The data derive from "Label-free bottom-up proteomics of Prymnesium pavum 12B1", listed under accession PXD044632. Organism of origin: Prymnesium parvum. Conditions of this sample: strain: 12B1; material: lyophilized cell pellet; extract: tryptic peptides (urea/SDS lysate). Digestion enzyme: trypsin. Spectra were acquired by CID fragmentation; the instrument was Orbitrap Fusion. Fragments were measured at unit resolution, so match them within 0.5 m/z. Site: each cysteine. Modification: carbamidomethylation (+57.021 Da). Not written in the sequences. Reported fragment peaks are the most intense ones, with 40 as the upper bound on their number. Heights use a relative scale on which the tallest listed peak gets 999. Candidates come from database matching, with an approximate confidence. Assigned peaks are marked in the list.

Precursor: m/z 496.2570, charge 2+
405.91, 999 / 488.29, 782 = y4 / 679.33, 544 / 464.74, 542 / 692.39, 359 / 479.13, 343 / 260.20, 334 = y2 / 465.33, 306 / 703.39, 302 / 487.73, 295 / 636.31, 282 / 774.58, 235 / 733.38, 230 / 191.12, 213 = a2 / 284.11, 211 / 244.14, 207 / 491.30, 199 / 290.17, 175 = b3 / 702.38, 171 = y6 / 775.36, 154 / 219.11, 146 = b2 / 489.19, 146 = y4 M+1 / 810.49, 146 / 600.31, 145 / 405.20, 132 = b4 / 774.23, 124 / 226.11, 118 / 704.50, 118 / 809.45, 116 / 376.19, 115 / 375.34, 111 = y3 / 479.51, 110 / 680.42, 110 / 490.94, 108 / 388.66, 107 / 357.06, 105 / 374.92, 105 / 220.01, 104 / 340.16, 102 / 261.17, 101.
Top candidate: M(ox)AADVLDLK
Match confidence: high
Error: -6.2 ppm; Matched intensity: 24%; Bonds covered: 6 of 8; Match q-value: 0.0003; Measured neutral mass: 990.499 Da; Order not shown by the fragments: M1-A2, L8-K9